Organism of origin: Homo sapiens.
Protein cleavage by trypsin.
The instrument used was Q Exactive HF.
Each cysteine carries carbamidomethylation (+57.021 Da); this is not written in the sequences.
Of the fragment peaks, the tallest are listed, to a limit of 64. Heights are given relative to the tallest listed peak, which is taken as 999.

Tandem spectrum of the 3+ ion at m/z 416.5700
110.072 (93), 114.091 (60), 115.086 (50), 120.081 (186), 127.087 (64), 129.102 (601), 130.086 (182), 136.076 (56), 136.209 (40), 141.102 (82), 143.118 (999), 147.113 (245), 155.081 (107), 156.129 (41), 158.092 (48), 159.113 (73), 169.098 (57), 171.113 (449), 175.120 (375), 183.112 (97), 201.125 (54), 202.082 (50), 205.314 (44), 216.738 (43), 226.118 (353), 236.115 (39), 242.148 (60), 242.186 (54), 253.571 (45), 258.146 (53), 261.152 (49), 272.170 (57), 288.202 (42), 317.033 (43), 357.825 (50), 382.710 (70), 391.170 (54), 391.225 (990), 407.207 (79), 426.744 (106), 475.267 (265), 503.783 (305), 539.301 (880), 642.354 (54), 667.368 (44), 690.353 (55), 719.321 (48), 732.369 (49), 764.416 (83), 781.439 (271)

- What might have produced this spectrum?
  AVAGPAPGAGARPR (99%)

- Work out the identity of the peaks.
  143.118 a2, 391.225 y8++, 539.301 y12++, 171.113 b2, 175.120 y1, 226.118 int. AGP, 503.783 y11++, 781.439 y8, 475.267 y10++, 155.081 int. GP, 426.744 y9++, 764.416 y8-NH3, 141.102 int. PA-CO, 382.710 y8-NH3++, 127.087 int. GP-CO, 242.148 b3, 272.170 y2, 169.098 int. PA, 158.092 y1-NH3, 667.368 y7-NH3

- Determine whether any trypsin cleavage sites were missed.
  It has none.

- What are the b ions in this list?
  b2 and b3.

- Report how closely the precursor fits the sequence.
  Calculated m/z: 416.5704; error: -1.0 ppm.

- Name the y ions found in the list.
  y1, y2, y8, y9, y10, y11 and y12.